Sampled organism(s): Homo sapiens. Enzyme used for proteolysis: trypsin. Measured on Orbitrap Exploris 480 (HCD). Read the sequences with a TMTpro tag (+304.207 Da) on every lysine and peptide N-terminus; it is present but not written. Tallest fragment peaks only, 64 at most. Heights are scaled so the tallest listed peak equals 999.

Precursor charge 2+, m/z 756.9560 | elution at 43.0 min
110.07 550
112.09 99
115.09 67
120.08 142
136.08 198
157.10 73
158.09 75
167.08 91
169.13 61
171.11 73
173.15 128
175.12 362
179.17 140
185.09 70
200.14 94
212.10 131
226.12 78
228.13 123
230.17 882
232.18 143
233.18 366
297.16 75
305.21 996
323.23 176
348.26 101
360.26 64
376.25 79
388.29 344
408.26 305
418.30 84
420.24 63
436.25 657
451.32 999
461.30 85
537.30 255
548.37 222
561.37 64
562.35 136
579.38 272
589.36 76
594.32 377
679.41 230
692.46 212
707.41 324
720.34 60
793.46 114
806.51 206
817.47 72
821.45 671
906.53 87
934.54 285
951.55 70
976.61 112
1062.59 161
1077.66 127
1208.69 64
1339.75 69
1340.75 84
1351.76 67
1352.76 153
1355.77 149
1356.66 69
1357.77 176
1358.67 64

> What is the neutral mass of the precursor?
Applying (m/z − 1.00728) × 2 yields 1511.897 Da.

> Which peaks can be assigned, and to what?
451.32 y1, 579.38 y2, 692.46 y3, 806.51 y4, 976.61 y6, 1077.66 y7, 436.25 b1, 537.30 b2, 594.32 b3, 707.41 b4, 821.45 b5, 934.54 b6, 1062.59 b7, 561.37 y2-H2O, 562.35 y2-NH3, 408.26 a1, 679.41 a4, 793.46 a5, 305.21 intact tag

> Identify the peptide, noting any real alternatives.
MTGLNLQK
Chance of being right: 0.99

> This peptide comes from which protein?
Small ribosomal subunit protein mS22 (MRPS22, P82650), residues 82 to 89.

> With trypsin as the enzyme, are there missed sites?
Count: 0.

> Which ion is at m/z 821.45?
Ion b5 is the peak at m/z 821.45: the first 5 residues (MTGLN), charge 1+.